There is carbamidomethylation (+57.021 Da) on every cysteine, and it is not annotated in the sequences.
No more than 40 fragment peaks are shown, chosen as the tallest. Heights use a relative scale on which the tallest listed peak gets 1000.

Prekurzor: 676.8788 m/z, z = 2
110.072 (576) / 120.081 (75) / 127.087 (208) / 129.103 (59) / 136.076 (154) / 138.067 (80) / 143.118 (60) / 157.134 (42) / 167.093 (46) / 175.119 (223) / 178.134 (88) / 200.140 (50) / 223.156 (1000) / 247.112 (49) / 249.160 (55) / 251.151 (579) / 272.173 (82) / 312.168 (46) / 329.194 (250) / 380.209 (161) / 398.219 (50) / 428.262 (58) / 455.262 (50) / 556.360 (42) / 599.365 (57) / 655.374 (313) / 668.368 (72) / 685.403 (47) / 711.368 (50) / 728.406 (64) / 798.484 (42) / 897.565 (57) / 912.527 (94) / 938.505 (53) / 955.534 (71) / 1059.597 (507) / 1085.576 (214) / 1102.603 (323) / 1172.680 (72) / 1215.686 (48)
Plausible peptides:
1. HIFNLEK[Carbamyl]VPGR, probability 0.65
Assignments: 110.072: imm. H, 120.081: imm. F, 175.119: y1, 223.156: a2, 251.151: b2, 312.168: y3-NH3, 329.194: y3, 380.209: b3-H2O, 398.219: b3, 428.262: y4, 599.365: y5, 668.368: parent-NH3++, 728.406: y6, 938.505: y8-NH3, 955.534: y8, 1085.576: y9-NH3, 1102.603: y9, 1215.686: y10

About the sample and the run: The sample under study is from Methanococcus maripaludis. Enzyme: trypsin. Setup: Q Exactive, HCD.